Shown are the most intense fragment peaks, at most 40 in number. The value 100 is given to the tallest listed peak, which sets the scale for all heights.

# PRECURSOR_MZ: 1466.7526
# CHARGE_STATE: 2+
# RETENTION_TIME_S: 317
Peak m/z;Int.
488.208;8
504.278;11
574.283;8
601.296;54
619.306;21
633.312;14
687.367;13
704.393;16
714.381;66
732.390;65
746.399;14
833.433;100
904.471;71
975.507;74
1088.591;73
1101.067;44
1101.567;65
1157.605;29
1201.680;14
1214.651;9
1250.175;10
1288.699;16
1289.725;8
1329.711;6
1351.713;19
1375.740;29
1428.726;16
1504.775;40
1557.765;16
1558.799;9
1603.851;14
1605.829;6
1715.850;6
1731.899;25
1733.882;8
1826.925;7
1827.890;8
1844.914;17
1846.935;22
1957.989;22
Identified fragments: 504.278 y4, 633.312 y5 +E, 746.399 y6 +L, 833.433 y7 +S, 904.471 y8 +A, 975.507 y9 +A, 1088.591 y10 +L, 1201.680 y11 +I, 1288.699 y12 +S, 1375.740 y13 +S, 1504.775 y14 +E, 1603.851 y15 +V, 1731.899 y16 +Q, 1846.935 y17 +D, 1101.067 y21++, 1157.605 y22++ +I, 1351.713 y26++, 619.306 b6, 732.390 b7 +I, 1428.726 b14, 1557.765 b15 +E, 1844.914 b18 +SSI, 1957.989 b19 +L, 488.208 b5-H2O, 601.296 b6-H2O, 714.381 b7-H2O, 1826.925 b18-H2O, 1827.890 b18-NH3, 704.393 a7, 1101.567 y21++ iso1
Ranked matches:
1. TEGFALIPSGLDQVESSILAASLETIDR (99%)
Modified residues: none
Mass error: -5.8 ppm
Bond coverage: 17 of 27
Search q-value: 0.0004
Precursor neutral mass: 2931.491 Da
Order not fixed by the main ion series: T1-E2, G3-L6, P8-L11, T25-R28

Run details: The peptides come from proteins digested with trypsin. Which instrument and fragmentation? LTQ Orbitrap Velos and CID.